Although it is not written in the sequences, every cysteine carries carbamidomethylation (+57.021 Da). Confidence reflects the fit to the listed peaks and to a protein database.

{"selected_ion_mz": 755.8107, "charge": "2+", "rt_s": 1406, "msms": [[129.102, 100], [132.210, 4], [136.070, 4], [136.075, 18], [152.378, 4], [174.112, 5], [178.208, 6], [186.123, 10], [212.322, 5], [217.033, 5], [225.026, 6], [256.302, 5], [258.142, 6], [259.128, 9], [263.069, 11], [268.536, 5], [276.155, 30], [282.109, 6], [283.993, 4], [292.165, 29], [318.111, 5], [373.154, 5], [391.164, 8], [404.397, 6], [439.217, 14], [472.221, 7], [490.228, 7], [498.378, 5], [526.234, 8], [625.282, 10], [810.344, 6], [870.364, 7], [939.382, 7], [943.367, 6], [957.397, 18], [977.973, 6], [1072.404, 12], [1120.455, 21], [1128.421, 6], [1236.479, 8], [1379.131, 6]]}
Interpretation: M(ox)DKYSNMGEYKE
Confidence: 0.99
PTMs: oxidation on M1
Formula: C63H95N15O24S2
Mass error: -3.1 ppm
Explained intensity: 49%
Cleavages seen: 8 of 11
From protein: Acetyl-coenzyme A carboxylase carboxyl transferase subunit alpha (accA, A5FNY7)
Protein positions: 306-317
Organism: Flavobacterium johnsoniae
Measured neutral mass: 1509.607 Da
Identified fragments:
276.155  y(2)
292.165  internal KY
1120.455  y(9)
136.075  imm Y
957.397  y(8)
439.217  y(3)
1072.404  b(9)
263.069  b(2)
625.282  y(5)
259.128  y(2)-17
391.164  b(3)
939.382  y(8)-18
490.228  b(4)-64
870.364  y(7)
943.367  b(8)
258.142  y(2)-18
373.154  b(3)-18
318.111  internal MGE

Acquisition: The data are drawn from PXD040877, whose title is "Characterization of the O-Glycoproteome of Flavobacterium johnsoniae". Species: Flavobacterium johnsoniae UW101. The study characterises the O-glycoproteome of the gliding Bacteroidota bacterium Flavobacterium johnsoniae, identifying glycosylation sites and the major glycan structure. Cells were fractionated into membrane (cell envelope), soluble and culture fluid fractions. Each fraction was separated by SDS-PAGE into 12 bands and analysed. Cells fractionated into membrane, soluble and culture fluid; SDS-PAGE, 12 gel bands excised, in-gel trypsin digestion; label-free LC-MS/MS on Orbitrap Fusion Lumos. Protein digestion was performed with trypsin. Data acquired on Orbitrap Fusion Lumos.